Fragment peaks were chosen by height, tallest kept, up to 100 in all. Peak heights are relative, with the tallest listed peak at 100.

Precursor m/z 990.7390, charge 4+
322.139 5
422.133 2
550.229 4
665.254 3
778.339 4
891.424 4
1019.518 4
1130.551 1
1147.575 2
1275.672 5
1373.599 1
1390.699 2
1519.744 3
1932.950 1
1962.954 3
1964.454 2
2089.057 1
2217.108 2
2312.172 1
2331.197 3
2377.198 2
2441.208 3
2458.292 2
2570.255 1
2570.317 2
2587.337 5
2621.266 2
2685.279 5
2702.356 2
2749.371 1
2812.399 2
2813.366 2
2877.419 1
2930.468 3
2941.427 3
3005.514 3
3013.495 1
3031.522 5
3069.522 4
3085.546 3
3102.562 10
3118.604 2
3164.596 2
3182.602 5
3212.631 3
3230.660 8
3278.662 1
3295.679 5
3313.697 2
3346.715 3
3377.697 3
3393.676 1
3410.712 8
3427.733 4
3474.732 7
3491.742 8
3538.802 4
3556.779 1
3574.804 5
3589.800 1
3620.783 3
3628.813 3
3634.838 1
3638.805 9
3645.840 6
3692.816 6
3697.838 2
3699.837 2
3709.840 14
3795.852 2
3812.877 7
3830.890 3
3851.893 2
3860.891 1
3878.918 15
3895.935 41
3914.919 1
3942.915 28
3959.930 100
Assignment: SYAFNM[+15.9949]KATVEDEKLQGK[+42.0470]INDEDKQKILDKC[+57.0215]NE
Confidence: 80%
Competing matches: something unlisted (20%)
Peak labels: {"y3": 422.133, "y4": 550.229, "y5": 665.254, "y6": 778.339, "y7": 891.424, "y8": 1019.518, "y9": 1147.575, "y10": 1275.672, "y11": 1390.699, "y12": 1519.744, "y17": 2089.057, "y18": 2217.108, "y20": 2458.292, "y21": 2587.337, "y22": 2702.356, "y24": 2930.468, "y25": 3031.522, "y26": 3102.562, "y27": 3230.660, "y28": 3377.697, "y29": 3491.742, "y30": 3638.805, "y31": 3709.840, "b3": 322.139, "b12": 1373.599, "b21": 2441.208, "b22": 2570.255, "b23": 2685.279, "b24": 2813.366, "b25": 2941.427, "b26": 3069.522, "b27": 3182.602, "b28": 3295.679, "b29": 3410.712, "b30": 3538.802, "b32": 3812.877, "y9-NH3": 1130.551, "y19-H2O": 2312.172, "y21-NH3": 2570.317, "y25-H2O": 3013.495, "y26-NH3": 3085.546, "y27-H2O": 3212.631, "y28-CH4SO": 3313.697, "y29-CH4SO": 3427.733, "y29-NH3": 3474.732, "y30-CH4SO": 3574.804, "y30-H2O": 3620.783, "y31-CH4SO": 3645.840, "y31-NH3": 3692.816, "b21-CH4SO": 2377.198, "b23-CH4SO": 2621.266, "b24-CH4SO": 2749.371, "b25-CH4SO": 2877.419, "b26-CH4SO": 3005.514, "b27-CH4SO": 3118.604, "b27-H2O": 3164.596, "b28-NH3": 3278.662, "b29-CH4SO": 3346.715, "b29-NH3": 3393.676, "b31-CH4SO": 3634.838, "b32-NH3": 3795.852, "prec": 3959.930}

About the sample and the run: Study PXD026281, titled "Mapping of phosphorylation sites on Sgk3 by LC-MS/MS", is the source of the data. Organism: Homo sapiens. The study maps phosphorylation sites on recombinant human Sgk3 kinase purified from two expression hosts, insect Sf9 cells and human HEK 293T cells, to check stimulation loop, turn motif and hydrophobic motif phosphorylation. Each purified protein was digested with GluC and analysed by LC-MS/MS. Sample conditions: strain: HEK 293T cells (expression host); material: purified recombinant Sgk3 protein; extract: GluC digest. The digest was prepared with Glu-C. The mass spectrometer used for acquisition was Q Exactive. Multiply charged fragments may be listed at their singly charged m/z, since the data were charge-deconvoluted.